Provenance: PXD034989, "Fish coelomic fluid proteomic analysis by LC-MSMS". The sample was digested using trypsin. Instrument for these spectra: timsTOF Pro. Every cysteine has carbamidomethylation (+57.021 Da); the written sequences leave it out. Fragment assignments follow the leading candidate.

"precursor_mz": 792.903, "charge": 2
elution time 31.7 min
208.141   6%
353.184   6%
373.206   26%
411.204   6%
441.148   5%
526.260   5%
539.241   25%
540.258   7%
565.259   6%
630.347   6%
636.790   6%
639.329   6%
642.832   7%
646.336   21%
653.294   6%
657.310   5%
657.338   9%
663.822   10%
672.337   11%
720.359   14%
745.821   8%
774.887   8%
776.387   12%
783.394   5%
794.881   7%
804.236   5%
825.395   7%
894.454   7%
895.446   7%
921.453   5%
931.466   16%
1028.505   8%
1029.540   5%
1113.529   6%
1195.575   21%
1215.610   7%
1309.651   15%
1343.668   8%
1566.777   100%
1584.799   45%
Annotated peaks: b3-NH3 at 353.184, y3 at 373.206, b5-NH3 at 539.241, y6 at 646.336, y12-NH3++ at 663.822, y12++ at 672.337, y13-NH3++ at 720.359, y7 at 783.394, b8-H2O at 921.453, y9 at 1029.540, b10 at 1113.529, b11-NH3 at 1195.575, y11 at 1215.610, b12 at 1309.651, y12 at 1343.668, prec at 1584.799
Potential peptides:
#1 QLQGEVFHSSVPEK (prob. 99%)
Modified residues: none
Chemical formula: C70H109N19O23
Calculated mass: 1583.7944 Da
Share of listed intensity explained: 46%
Bond coverage: 8 of 13
Residues the ladder does not order: Q1-L2, G4-E5, V6-F7, E13-K14